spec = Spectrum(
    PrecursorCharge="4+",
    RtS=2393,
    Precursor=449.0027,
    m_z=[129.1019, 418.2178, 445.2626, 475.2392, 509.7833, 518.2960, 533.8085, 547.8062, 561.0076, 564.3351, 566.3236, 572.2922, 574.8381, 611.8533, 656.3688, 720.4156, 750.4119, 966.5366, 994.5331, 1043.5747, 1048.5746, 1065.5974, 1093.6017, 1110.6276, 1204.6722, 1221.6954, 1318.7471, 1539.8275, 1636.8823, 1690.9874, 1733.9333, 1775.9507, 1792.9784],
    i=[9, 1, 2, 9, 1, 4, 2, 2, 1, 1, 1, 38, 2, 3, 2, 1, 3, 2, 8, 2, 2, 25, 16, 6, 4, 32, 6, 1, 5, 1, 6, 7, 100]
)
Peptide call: RPGPWRPFVKPGGWR (99%)
Molecular formula: C86H125N27O16
Calculated monoisotopic mass: 1791.9798 Da
Backbone bonds with an ion: 8 of 14
Source protein: Eukaryotic translation initiation factor 3 subunit A (EIF3A, A0AAA9S6A7)
Location: 1144-1158
Ion assignments: 418.2178 y3, 475.2392 y4, 572.2922 y5, 750.4119 b6, 966.5366 a8, 994.5331 b8, 1043.5747 y9, 1093.6017 b9, 1204.6722 b10-NH3, 1221.6954 b10, 1318.7471 b11, 1539.8275 y13, 1636.8823 y14, 1792.9784 parent

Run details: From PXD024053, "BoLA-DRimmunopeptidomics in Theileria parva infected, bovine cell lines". The biological material was derived from Bos taurus. Immunopeptidomics of Theileria parva-infected bovine lymphocyte cell lines with defined BoLA genotypes, to identify parasite peptides presented by BoLA-I and BoLA-DR as candidate T-cell antigens. These runs hold BoLA-DR (ILA-21) eluted peptides from individual cell lines, split into pooled odd and even HPLC fractions. Cell lysis, BoLA-I depletion then BoLA-DR immunoaffinity capture (ILA-21), acid elution, RP-HPLC fractionation with odd/even pooling; nanoLC-MS/MS on PepMap C18, HCD top20 on Orbitrap Fusion Lumos or Q Exactive HF-X. Note that the peptides were measured with no protease digestion.